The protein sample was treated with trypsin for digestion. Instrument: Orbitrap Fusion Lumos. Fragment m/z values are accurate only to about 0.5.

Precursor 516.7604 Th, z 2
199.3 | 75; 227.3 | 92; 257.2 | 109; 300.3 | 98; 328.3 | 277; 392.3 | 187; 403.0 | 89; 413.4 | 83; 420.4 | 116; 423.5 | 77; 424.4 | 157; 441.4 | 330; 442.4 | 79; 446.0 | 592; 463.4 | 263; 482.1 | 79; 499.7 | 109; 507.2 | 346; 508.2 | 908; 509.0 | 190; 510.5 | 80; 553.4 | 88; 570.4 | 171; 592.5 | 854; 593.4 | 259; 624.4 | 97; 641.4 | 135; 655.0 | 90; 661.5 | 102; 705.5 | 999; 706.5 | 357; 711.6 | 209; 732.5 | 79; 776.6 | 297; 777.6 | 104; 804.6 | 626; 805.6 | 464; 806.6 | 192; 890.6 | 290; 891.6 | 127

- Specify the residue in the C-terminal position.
  K (lysine).

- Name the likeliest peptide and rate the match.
  AANALEANMK
Reliability: 99%
Next best: none in contention

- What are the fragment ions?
  * 705.5 = y6
* 508.2 = prec-H2O++
* 592.5 = y5
* 446.0 = y8++
* 706.5 = y6 M+1
* 441.4 = b5
* 776.6 = y7
* 890.6 = y8
* 328.3 = b4
* 463.4 = y4
* 593.4 = y5 M+1
* 392.3 = y3
* 570.4 = b6
* 424.4 = b5-NH3
* 641.4 = b7
* 891.6 = y8 M+1
* 257.2 = b3
* 777.6 = y7 M+1
* 300.3 = a4
* 624.4 = b7-NH3
* 553.4 = b6-NH3
* 413.4 = a5
* 442.4 = b5 M+1
* 423.5 = b5-H2O

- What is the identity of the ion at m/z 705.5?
  m/z: 705.5 | Ion: y6 | Description: the last 6 residues (LEANMK), charge 1+

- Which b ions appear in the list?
  b3, b4, b5, b6 and b7.

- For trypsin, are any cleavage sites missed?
  Count: 0.

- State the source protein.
  Aconitate hydratase (SELMODRAFT_133937, D8T7Z2), residues 147 to 156 (shared; other genes: 1).